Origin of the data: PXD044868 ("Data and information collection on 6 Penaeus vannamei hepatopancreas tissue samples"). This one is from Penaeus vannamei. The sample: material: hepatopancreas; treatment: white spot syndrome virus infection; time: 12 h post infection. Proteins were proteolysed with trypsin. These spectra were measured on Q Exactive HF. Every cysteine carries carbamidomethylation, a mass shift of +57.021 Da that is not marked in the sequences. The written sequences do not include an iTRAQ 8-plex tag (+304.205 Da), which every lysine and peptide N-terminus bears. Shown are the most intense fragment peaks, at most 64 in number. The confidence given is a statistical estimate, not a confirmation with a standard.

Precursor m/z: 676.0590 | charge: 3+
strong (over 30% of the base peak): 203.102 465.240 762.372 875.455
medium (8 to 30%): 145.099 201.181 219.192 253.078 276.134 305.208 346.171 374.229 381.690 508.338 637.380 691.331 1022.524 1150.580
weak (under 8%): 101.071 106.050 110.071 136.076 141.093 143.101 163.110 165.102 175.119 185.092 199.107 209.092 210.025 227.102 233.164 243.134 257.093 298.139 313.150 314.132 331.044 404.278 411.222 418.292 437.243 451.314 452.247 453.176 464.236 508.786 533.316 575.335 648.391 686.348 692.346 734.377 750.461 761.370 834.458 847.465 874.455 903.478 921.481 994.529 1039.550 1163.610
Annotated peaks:
451.314  y1
508.338  y2
637.380  y3
750.461  y4
404.278  b1
834.458  b7
921.481  b8
1163.610  b10
903.478  b8-18
305.208  whole tag
Sequence: VSTGGGASLELLEGK [90%]
PTMs: only the fixed ones; Precursor mass error: -0.8 ppm; Cleavages seen: 8 of 14; Neutral mass: 2025.155 Da